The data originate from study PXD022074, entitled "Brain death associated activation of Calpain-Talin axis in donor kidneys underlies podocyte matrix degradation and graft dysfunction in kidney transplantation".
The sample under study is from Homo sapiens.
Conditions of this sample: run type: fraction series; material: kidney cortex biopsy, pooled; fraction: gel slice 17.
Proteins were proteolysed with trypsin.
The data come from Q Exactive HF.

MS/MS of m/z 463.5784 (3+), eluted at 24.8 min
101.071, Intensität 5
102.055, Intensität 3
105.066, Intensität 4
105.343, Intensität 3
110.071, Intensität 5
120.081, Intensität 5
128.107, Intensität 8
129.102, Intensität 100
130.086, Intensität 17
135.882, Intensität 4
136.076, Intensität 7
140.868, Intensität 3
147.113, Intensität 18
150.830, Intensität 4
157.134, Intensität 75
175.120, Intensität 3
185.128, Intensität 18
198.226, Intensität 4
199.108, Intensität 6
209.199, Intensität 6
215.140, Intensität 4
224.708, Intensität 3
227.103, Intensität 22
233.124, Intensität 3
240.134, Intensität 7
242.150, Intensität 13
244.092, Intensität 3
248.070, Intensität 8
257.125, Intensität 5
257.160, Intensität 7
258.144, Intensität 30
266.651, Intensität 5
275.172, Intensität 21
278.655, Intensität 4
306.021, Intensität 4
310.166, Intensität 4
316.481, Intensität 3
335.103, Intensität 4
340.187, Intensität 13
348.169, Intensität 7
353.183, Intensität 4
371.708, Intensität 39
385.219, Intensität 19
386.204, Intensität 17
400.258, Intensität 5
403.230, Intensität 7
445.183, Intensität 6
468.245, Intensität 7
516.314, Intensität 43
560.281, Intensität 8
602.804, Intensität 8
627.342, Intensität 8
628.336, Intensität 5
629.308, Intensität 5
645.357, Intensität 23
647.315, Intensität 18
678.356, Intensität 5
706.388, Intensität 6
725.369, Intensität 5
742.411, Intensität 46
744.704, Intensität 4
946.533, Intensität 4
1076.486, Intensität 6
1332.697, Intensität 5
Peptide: ALKSC[+57.0215]SPELQQK (99%)
Modified residues: carbamidomethylation on C5
Calculated monoisotopic mass: 1387.7129 Da
Share of listed intensity explained: 81%
Cleavages seen: 9 of 11
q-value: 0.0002
From protein: Carbonyl reductase [NADPH] 1 (CBR1, P16152)
Taxon: Homo sapiens
Measured neutral mass: 1387.713 Da
Residues the ladder does not order: A1-L2, K3-S4
Fragment annotation:
101.07	immonium Q
102.06	immonium E
129.10	y1-H2O+
130.09	y1-NH3+
147.11	y1+
157.13	a2+
185.13	b2+
199.11	int. PE-CO
227.10	int. PE
242.15	int. LQ
248.07	int. SC[+57.0215]
257.13	int. QQ
257.16	y2-H2O+
258.14	y2-NH3+
275.17	y2+
335.10	int. SC[+57.0215]S
340.19	int. PEL
371.71	y6++
385.22	y3-H2O+
386.20	y3-NH3+
400.26	b4+
403.23	y3+
468.25	int. PELQ
516.31	y4+
560.28	b5+
602.80	y10++
627.34	y5-H2O+
628.34	y5-NH3+
629.31	b6-H2O+
645.36	y5+
647.32	b6+
742.41	y6+